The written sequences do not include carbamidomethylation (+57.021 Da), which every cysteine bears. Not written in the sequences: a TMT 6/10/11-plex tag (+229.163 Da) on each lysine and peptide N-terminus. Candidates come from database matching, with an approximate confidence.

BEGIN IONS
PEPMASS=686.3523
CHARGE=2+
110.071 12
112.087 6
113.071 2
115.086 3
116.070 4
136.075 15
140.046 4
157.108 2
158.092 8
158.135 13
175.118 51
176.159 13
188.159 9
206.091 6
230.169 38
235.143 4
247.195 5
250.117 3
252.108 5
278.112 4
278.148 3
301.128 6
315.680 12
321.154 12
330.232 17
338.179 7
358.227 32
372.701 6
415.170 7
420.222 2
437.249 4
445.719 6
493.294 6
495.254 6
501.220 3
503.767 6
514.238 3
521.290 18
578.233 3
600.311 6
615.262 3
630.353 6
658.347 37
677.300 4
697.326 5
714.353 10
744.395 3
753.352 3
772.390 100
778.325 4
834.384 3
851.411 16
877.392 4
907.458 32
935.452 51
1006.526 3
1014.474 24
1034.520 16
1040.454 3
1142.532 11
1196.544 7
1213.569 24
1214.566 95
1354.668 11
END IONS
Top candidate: QYHNYVYR (prob. 99%)
PTMs: only the fixed ones; Formula: C61[13C]4H91N16[15N]O16; Calculated mass: 1370.6934 Da; Error: -2.5 ppm; Share of listed intensity explained: 68%; Backbone bonds with an ion: 7 of 7; Stretches of unproven order: none
Assignments: 110.07 is imm(H); 112.09 is imm(R-NH3); 136.08 is imm(Y); 157.11 is y1-H2O+; 158.09 is y1-NH3+; 175.12 is y1+; 230.17 is cleaved tag; 250.12 is internal NY-CO; 252.11 is internal HN; 278.11 is internal NY; 301.13 is internal YH; 321.15 is y2-NH3+; 330.23 is a1+; 338.18 is y2+; 358.23 is b1+; 415.17 is internal YHN; 420.22 is y3-NH3+; 437.25 is y3+; 493.29 is a2+; 514.24 is internal HNYV; 521.29 is b2+; 578.23 is internal YHNY; 600.31 is y4+; 630.35 is a3+; 658.35 is b3+; 697.33 is y5-NH3+; 714.35 is y5+; 744.40 is a4+; 772.39 is b4+; 834.38 is y6-NH3+; 851.41 is y6+; 907.46 is a5+; 935.45 is b5+; 1006.53 is a6+; 1014.47 is y7+; 1034.52 is b6+

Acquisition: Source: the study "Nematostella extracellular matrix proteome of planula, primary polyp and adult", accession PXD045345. Sample from Nematostella vectensis. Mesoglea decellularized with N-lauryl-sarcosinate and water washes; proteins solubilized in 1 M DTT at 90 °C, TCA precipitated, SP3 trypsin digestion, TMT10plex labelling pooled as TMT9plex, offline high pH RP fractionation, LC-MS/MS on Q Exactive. Experimental condition: material: decellularized mesoglea (extracellular matrix). The protease here was trypsin. The experiment used Q Exactive as its mass spectrometer.